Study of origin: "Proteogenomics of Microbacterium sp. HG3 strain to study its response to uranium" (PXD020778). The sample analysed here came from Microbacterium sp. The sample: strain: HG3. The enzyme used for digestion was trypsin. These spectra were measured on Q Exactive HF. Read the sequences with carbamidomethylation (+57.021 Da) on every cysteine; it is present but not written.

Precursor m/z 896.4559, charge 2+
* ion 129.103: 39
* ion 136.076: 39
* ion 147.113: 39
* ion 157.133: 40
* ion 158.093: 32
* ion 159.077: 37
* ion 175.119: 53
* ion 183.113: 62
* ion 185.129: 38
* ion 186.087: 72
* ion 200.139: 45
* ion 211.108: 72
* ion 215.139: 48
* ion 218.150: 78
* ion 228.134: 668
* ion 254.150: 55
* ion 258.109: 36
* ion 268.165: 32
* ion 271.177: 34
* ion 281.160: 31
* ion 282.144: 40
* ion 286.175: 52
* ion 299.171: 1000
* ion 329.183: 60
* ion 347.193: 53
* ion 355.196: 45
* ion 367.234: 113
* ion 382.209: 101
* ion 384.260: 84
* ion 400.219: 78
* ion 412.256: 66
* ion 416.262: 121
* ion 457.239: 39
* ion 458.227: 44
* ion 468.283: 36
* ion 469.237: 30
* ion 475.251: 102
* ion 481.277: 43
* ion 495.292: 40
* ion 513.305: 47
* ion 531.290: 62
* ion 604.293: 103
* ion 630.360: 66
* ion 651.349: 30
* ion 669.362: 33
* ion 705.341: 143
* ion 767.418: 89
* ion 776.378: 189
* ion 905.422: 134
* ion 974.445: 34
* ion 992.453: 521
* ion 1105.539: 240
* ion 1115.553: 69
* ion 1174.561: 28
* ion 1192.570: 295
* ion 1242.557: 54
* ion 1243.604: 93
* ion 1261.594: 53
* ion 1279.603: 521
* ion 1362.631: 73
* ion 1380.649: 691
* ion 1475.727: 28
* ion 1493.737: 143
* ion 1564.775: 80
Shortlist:
- LNALTSSLSEATEQEAK (prob. 99%)
Precursor mass error: +4.2 ppm
Explained intensity: 84%
Backbone bonds with an ion: 15 of 16
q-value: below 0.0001
Measured neutral mass: 1790.897 Da
Stretches of unproven order: L1-N2
What each peak is:
- 129.103: y1-H2O
- 147.113: y1
- 157.133: internal-AL-CO
- 158.093: internal-NA-CO
- 185.129: internal-AL
- 186.087: internal-NA
- 200.139: a2
- 211.108: b2-NH3
- 215.139: internal-LT
- 218.150: y2
- 228.134: b2
- 258.109: internal-EQ
- 268.165: internal-ALT-H2O
- 271.177: a3
- 281.160: b3-H2O
- 282.144: b3-NH3
- 286.175: internal-ALT
- 299.171: b3
- 329.183: y3-H2O
- 347.193: y3
- 384.260: a4
- 400.219: internal-NALT
- 412.256: b4
- 457.239: y4-H2O
- 458.227: y4-NH3
- 475.251: y4
- 495.292: b5-H2O
- 513.305: b5
- 604.293: y5
- 669.362: b7-H2O
- 705.341: y6
- 776.378: y7
- 905.422: y8
- 974.445: y9-H2O
- 992.453: y9
- 1105.539: y10
- 1174.561: y11-H2O
- 1192.570: y11
- 1261.594: y12-H2O
- 1279.603: y12
- 1362.631: y13-H2O
- 1380.649: y13
- 1475.727: y14-H2O
- 1493.737: y14
- 1564.775: y15
Probable second peptide in the scan: SAVGPIHFACSDMAGAGYQHVDGAIR (3+, m/z 896.42): b2 159.077, y1 175.119, y4 416.262, y5 531.290, y6 630.360, y7 767.418, y10 1115.553, b12 1242.557